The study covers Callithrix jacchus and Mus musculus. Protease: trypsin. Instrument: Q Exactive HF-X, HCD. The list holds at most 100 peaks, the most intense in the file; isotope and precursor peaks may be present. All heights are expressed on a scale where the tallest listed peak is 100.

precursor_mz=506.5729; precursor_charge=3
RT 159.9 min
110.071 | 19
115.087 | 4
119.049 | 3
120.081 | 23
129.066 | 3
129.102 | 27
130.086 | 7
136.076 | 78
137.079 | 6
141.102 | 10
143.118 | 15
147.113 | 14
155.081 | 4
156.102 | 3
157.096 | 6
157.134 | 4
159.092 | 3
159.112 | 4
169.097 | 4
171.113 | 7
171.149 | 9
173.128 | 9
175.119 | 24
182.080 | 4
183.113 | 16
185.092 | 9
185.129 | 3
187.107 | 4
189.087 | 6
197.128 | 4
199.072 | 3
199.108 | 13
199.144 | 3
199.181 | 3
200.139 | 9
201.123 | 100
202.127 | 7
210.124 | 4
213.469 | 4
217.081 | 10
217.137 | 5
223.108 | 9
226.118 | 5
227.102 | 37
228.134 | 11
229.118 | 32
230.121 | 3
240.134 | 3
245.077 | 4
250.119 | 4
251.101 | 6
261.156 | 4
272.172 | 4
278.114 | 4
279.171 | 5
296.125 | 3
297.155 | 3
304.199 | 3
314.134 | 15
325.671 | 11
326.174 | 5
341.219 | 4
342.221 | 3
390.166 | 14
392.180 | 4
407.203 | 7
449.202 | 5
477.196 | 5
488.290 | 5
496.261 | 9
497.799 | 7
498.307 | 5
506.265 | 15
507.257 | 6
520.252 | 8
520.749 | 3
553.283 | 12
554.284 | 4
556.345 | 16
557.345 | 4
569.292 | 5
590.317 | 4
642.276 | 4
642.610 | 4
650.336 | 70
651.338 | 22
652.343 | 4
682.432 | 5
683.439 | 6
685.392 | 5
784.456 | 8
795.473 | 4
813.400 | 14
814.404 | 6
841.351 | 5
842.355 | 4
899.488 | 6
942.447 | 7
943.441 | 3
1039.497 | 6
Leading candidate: DLYSPEYPGPSHR, firm
Chemical formula: C68H96N18O22
Calculated mass: 1516.6947 Da
Precursor mass error: +1.5 ppm
Bonds covered: 9 of 12
Peptide ends: one end was not made by the enzyme
Stretches of unproven order: D1-L2, P10-H12
Peak assignments: {"175.119": "y1", "496.261": "y4", "553.283": "y5", "650.336": "y6", "325.671": "y6++", "813.400": "y7", "407.203": "y7++", "942.447": "y8", "1039.497": "y9", "520.252": "y9++", "229.118": "b2", "392.180": "b3", "201.123": "a2", "155.081": "PG internal", "157.096": "SP-CO internal", "185.092": "SP internal", "199.108": "PE-CO internal", "223.108": "YS-CO internal", "227.102": "PE internal", "251.101": "YS internal", "296.125": "SPE-H2O internal", "314.134": "SPE internal", "390.166": "PEY internal", "477.196": "YSPE internal", "110.071": "immonium H", "136.076": "immonium Y", "137.079": "immonium Y isotope", "202.127": "a2 isotope", "230.121": "b2 isotope", "326.174": "y6++ isotope", "520.749": "y9++ isotope", "554.284": "y5 isotope", "651.338": "y6 isotope", "652.343": "y6 2nd isotope", "814.404": "y7 isotope"}